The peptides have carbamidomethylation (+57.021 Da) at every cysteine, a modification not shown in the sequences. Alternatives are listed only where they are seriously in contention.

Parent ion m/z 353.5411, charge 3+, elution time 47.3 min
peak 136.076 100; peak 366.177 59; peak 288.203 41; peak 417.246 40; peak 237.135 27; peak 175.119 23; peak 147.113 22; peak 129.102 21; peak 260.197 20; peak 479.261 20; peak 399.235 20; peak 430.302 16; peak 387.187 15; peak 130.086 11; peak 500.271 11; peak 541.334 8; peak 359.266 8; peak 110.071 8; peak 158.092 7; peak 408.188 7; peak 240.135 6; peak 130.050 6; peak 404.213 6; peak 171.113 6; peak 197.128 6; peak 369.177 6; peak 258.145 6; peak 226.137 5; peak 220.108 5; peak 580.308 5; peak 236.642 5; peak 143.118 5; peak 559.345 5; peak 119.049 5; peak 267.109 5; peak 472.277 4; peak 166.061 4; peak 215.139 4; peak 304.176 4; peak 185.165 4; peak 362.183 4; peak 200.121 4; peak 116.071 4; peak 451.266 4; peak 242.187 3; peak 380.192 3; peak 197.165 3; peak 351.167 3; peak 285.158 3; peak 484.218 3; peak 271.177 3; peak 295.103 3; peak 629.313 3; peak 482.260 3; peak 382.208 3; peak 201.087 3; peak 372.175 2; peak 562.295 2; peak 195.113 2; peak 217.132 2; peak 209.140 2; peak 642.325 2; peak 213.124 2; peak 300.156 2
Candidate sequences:
- KEEIEAVLK [99%]
Molecular formula: C47H83N11O16; Error: -0.4 ppm; Matched intensity: 27%; Measured neutral mass: 1057.601 Da
Assigned peaks: 147.113 is y1, 129.102 is y1-H2O, 260.197 is y2, 430.302 is y4, 387.187 is b3, 130.086 is y1-NH3, 500.271 is b4, 541.334 is y5-H2O, 359.266 is y3, 240.135 is b2-H2O, 369.177 is b3-H2O, 258.145 is b2, 559.345 is y5, 472.277 is a4, 242.187 is y2-H2O, 629.313 is b5, 482.260 is b4-H2O, 372.175 is int(EEI), 300.156 is int(EAV)
Looks chimeric with: VHELYEIR (3+, m/z 353.53): 175.119 is y1, 237.135 is b2, 288.203 is y2, 366.177 is b3, 417.246 is y3, 479.261 is b4, 580.308 is y4, 642.325 is b5

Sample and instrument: The sample analysed here came from Dehalobacter restrictus. Proteolytic enzyme: trypsin. Instrument = Orbitrap Exploris 480; fragmentation = HCD.